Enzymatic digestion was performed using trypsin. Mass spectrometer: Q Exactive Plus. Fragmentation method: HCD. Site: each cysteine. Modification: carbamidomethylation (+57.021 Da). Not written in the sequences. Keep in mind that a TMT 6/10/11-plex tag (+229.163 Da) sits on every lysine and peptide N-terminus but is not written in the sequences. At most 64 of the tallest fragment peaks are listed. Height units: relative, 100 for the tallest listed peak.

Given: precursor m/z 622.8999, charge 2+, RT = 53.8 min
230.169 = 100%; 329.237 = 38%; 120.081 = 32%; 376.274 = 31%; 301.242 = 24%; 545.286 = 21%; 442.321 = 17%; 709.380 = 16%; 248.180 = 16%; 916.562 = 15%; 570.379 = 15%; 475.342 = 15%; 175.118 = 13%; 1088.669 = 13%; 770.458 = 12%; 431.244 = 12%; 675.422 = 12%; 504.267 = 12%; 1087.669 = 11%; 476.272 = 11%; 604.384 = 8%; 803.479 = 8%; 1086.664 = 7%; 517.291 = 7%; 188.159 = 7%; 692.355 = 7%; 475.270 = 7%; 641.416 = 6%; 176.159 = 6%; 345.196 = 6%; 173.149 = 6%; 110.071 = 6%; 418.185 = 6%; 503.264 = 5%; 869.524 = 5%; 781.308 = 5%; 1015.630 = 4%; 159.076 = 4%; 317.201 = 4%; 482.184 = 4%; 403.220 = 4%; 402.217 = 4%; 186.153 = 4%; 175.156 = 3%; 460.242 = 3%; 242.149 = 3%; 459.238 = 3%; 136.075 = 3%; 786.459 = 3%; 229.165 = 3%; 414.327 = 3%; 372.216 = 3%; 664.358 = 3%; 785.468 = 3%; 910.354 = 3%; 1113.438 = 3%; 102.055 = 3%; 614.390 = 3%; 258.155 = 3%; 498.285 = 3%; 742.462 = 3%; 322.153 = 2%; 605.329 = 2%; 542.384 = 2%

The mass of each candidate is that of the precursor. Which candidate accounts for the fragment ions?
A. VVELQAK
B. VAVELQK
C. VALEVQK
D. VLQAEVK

Answer: D (VLQAEVK). A count of matched b and y ions gives 4 for A, 4 for B, 4 for C and 12 for D.

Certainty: 99%
Fragment annotation:
| m/z | ion |
|---|---|
| 376.274 | y1 |
| 475.342 | y2 |
| 604.384 | y3 |
| 675.422 | y4 |
| 803.479 | y5 |
| 916.562 | y6 |
| 329.237 | b1 |
| 442.321 | b2 |
| 570.379 | b3 |
| 641.416 | b4 |
| 770.458 | b5 |
| 869.524 | b6 |
| 785.468 | y5-H2O |
| 786.459 | y5-NH3 |
| 301.242 | a1 |
| 414.327 | a2 |
| 542.384 | a3 |
| 742.462 | a5 |
| 614.390 | p-NH3(2+) |
| 102.055 | E immonium |
| 230.169 | whole tag |